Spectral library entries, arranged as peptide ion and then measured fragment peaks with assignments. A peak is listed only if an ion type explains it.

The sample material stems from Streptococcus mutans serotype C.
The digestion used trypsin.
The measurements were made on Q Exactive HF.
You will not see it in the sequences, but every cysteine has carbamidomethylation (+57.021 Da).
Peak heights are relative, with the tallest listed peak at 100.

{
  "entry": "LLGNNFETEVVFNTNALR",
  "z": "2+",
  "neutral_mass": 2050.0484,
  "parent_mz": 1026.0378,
  "mass": [175.119,185.128,199.181,284.197,495.259,688.371,835.439,889.451,934.504,1033.573,1162.621,1263.663,1392.712,1539.750,1653.819],
  "height": [17.0,14.6,41.7,19.8,19.8,23.0,87.5,100.0,91.1,62.6,44.5,99.5,87.2,54.9,18.0],
  "assignment": ["y1","AL internal","a2","b3","b5-NH3","y6","y7","b8","y8","y9","y10","y11","y12","y13","y14"]
}
Assignment confidence: probable

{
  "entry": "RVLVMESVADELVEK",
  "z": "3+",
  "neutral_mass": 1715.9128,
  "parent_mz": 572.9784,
  "mass": [120.081,129.102,130.086,147.112,159.076,159.112,171.113,185.165,187.071,187.107,199.071,213.159,217.081,229.117,233.094,243.133,245.076,258.144,261.091,276.155,316.113,341.264,342.203,358.160,369.259,375.223,399.220,415.180,429.196,440.333,457.229,468.328,488.307,571.374,599.368,617.350,700.417,728.411,732.376,787.446,797.432,803.413,815.442,886.516,902.481,914.509,989.514,1100.569,1118.558],
  "height": [4.8,12.8,7.3,12.2,3.6,19.1,3.4,4.1,9.7,5.3,10.2,5.3,3.7,4.6,4.0,6.5,13.6,22.1,7.1,23.8,23.2,3.9,3.7,17.5,15.1,24.5,7.7,3.9,21.4,23.2,5.0,92.1,13.5,19.6,67.4,21.9,17.3,59.7,42.7,20.5,86.7,100.0,64.8,12.5,14.0,12.2,16.2,5.6,3.8],
  "assignment": ["b2-NH3²⁺","y1-H2O","y1-NH3","y1","AD-CO internal","SV-CO internal","VA internal","VL-CO internal","AD internal","SV internal","ES-H2O internal","VL internal","ES internal","VE internal","ME-CO internal","EL internal","DE internal","y2-H2O","ME internal","y2","ADE internal","a3","ELV internal","DEL internal","b3","y3","b7-H2O²⁺","VADE internal","ADEL internal","a4","DELV internal","b4","y4","a5","b5","y5","a6","b6","y6","a7","b7-H2O","y7","b7","a8","y8","b8","y9","b10","y10"]
}
Assignment confidence: secure

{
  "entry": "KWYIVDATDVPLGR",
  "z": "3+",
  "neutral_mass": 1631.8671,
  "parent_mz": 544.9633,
  "mass": [136.076,158.092,159.076,159.092,175.119,183.149,187.071,199.071,211.144,217.081,221.642,232.140,249.160,268.165,277.155,287.184,298.156,315.182,322.155,328.194,345.224,350.149,403.146,424.266,425.250,442.277,463.232,478.241,541.345,563.333,591.328,656.371,662.402,690.399,757.417,805.423,810.442,828.453,876.463,925.469,943.483,1074.522,1092.535],
  "height": [4.2,2.1,5.2,3.2,10.0,9.9,4.3,1.7,3.9,5.2,15.0,6.0,3.4,2.0,3.2,1.6,3.2,3.2,2.6,3.3,12.5,5.5,1.7,4.3,8.9,100.0,3.8,5.2,27.0,3.8,14.8,20.4,4.7,10.2,7.0,15.5,1.5,2.6,5.9,2.6,3.2,2.9,10.6],
  "assignment": ["imm. Y","b2²⁺","DA-CO internal","imm. W","y1","PL-CO internal","DA internal","TD-H2O internal","PL internal","TD internal","y4²⁺","y2","YI-CO internal","PLG internal","YI internal","a2","b2-NH3","b2","WY-CO internal","y3-NH3","y3","WY internal","DATD internal","y4-H2O","y4-NH3","y4","WYI internal","b3","y5","a4","b4","y6","a5","b5","y7","b6","y8-H2O","y8","b7","y9-H2O","y9","b9-H2O","b9"]
}
Assignment confidence: secure